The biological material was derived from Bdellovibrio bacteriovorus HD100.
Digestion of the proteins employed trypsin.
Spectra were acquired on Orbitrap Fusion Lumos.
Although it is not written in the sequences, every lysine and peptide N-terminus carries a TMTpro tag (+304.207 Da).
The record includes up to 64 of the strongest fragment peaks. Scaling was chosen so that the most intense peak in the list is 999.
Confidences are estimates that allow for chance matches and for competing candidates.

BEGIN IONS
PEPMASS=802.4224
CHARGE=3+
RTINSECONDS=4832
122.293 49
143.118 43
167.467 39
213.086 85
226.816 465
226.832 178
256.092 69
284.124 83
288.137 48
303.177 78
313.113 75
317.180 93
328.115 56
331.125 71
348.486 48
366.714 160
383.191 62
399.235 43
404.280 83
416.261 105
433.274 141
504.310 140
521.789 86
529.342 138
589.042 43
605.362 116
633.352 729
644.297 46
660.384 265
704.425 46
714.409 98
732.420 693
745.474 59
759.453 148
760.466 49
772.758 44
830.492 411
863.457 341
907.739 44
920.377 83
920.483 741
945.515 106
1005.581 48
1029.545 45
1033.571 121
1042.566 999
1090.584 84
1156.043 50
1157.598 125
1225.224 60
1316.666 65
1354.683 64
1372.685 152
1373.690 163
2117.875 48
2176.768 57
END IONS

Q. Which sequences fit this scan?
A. QAEVMGIGGTDPDAVMLIQR
Confidence in the match: confident
Alternative assignments: none close

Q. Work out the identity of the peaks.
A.
- 303.177: y2
- 416.261: y3
- 529.342: y4
- 660.384: y5
- 759.453: y6
- 830.492: y7
- 945.515: y8
- 1042.566: y9
- 521.789: y9++
- 1157.598: y10
- 1372.685: y13
- 433.274: b1
- 504.310: b2
- 633.352: b3
- 732.420: b4
- 863.457: b5
- 920.483: b6
- 1033.571: b7
- 1090.584: b8
- 399.235: y3-NH3
- 1354.683: y13-H2O
- 714.409: b4-H2O
- 605.362: a3
- 704.425: a4
- 213.086: int. DP
- 284.124: int. PDA
- 288.137: int. VMG
- 328.115: int. DPD
- 331.125: int. GGTD
- 383.191: int. PDAV
- 1373.690: y13 iso1

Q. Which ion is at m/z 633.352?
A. m/z 633.352 is identified as b3, representing the first 3 residues (QAE), charge 1+.

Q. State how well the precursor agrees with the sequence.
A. Calculated m/z 802.4211 implies an error of +1.6 ppm.

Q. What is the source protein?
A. Fido domain-containing protein (Bd2033, Q6MLH7), residues 700 to 719.

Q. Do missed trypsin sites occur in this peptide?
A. No site was missed.